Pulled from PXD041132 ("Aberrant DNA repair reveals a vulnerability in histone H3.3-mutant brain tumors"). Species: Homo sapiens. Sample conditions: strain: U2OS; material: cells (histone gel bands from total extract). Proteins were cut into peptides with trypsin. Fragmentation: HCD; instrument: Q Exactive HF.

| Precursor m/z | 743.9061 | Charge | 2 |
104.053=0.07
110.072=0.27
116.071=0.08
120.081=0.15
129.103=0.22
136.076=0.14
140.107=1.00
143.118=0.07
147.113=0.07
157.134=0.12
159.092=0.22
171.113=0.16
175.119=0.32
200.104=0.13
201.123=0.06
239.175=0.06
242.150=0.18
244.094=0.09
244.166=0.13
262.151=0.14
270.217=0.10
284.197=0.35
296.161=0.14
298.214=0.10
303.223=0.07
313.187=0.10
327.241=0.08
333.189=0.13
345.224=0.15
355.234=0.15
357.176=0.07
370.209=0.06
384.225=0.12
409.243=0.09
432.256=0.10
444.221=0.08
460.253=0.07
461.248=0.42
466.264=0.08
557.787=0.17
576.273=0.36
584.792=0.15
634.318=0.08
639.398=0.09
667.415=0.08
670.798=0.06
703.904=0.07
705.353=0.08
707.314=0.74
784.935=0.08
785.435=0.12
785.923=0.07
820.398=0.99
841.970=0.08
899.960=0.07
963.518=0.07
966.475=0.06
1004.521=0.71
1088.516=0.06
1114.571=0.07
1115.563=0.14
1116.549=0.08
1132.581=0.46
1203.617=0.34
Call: LGLAQK[+56.0262]LMDQASR
Match confidence: 90%
Modifications: propionylation on K6
Formula: C63H111N19O20S
Monoisotopic mass: 1485.7973 Da
Error: +0.2 ppm
Explained intensity: 60%
Backbone bonds with an ion: 11 of 12
Measured neutral mass: 1485.798 Da
Ions assigned:
  820.398 y7+
  707.314 y6+
  1004.521 y8+
  1132.581 y9+
  461.248 y4+
  576.273 y5+
  284.197 b3+
  1203.617 y10+
  175.119 y1+
  242.150 int(GLA)
  557.787 y9-H2O++
  171.113 b2+
  355.234 b4+
  262.151 y2+
  333.189 y3+
  200.104 int(AQ)
  384.225 int(AQK[+56.0262])
  313.187 int(QK[+56.0262])
  270.217 int(K[+56.0262]L-CO)
  298.214 int(K[+56.0262]L)
  244.094 int(DQ)
  667.415 b6+
  444.221 y4-NH3+
  466.264 b5-NH3+
  327.241 a4+
  104.053 imm M
  1114.571 y9-H2O+
  143.118 a2+
  370.209 int(GLAQ)